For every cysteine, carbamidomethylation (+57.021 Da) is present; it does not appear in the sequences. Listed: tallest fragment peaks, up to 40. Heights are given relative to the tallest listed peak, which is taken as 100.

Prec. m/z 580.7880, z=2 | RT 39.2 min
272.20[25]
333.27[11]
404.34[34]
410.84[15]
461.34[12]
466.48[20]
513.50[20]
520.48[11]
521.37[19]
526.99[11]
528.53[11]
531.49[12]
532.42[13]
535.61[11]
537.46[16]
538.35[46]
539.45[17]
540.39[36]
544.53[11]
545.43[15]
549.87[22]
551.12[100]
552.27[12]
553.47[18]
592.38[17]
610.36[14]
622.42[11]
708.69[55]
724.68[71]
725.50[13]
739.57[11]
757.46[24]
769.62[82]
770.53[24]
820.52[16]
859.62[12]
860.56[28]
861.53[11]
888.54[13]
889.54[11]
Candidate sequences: {"(pyro)-QQTPTAFAASR": 0.99}
Mods: cyclisation to pyroglutamate on the N-terminus | Molecular formula: C50H77N15O17 | Precursor mass error: -0.6 ppm | Backbone bonds with an ion: 6 of 10 | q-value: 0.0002 | Measured neutral mass: 1159.561 Da | Order not fixed by the main ion series: Q1-Q2, P4-T5, A9-R11
Peak assignments: 333.27 [y(3)], 404.34 [y(4)], 410.84 [y(8)(2+)], 461.34 [y(9)(2+)], 521.37 [b(5)-H2O], 592.38 [b(6)-H2O], 610.36 [b(6)], 622.42 [y(6)], 757.46 [b(7)], 820.52 [y(8)]

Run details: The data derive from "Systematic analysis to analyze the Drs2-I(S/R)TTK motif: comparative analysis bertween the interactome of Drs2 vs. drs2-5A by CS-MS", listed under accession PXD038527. This sample is of Saccharomyces cerevisiae origin. Recorded for this sample: material: cells; treatment: DSSO crosslinking 2.5 mM; extract: GFP-Trap pull-down. Proteolytic enzyme: trypsin. Spectra were acquired by CID fragmentation; the instrument was LTQ Orbitrap Velos. Fragments were measured at unit resolution, so match them within 0.5 m/z.